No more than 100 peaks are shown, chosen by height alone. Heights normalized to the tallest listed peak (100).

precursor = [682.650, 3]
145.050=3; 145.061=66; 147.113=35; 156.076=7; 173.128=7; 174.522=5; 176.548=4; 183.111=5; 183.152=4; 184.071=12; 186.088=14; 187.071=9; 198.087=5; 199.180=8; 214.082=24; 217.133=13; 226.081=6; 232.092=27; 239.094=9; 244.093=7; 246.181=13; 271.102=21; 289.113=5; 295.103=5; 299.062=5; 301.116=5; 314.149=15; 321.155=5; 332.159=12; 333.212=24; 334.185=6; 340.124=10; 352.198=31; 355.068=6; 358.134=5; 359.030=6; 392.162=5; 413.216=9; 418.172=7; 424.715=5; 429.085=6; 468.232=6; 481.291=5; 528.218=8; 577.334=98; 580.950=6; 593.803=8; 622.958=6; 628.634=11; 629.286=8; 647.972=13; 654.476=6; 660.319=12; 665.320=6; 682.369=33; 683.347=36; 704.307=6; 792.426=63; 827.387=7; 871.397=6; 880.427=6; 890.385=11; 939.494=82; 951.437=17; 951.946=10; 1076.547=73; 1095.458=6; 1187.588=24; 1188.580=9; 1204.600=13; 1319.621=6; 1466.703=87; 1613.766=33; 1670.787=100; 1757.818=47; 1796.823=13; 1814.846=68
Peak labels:
147.113,y1 +K
246.181,y2 +V
333.212,y3 +S
577.334,y5 +PF
792.426,y7 +SQ
939.494,y8 +F
1076.547,y9 +H
1204.600,y10 +Q
1319.621,y11 +D
660.319,y11 2+
1466.703,y12 +F
1613.766,y13 +F
1670.787,y14 +G
1757.818,y15 +S
1814.846,y16 +G
951.437,y17 2+ +S
145.061,b2 +SG
232.092,b3 +S
289.113,b4 +G
1187.588,y10-NH3
593.803,y10-H2O 2+
827.387,y14-NH3 2+
1796.823,y16-H2O
214.082,b3-H2O
271.102,b4-H2O
358.134,b5-H2O
244.093,internal DQ
314.149,internal PFS-H2O
332.159,internal PFS
528.218,internal FDQH
951.946,y17 2+ 13C
Best hit: SGSGSGFFDQHFSQPFSVK, secure
PTMs: none; Formula: C93H128N24O29; Theoretical neutral mass: 2044.9279 Da; Matched intensity: 72%; Bond coverage: 15 of 18; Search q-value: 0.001; Stretches of unproven order: S1-G2, S13-Q14, P15-F16

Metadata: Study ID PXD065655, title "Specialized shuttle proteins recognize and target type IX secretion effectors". The sample under study is from Flavobacterium johnsoniae. Conditions of this sample: strain: CJ1827 (streptomycin-resistant derivative of ATCC 17061); material: cell lysate; medium: Casitone Yeast Extract (CYE); extract: anti-GFP co-immunoprecipitation after DSSO cross-linking. Proteins were proteolysed with trypsin. The instrument used was Q Exactive Plus. Multiply charged fragments may be listed at their singly charged m/z, since the data were charge-deconvoluted.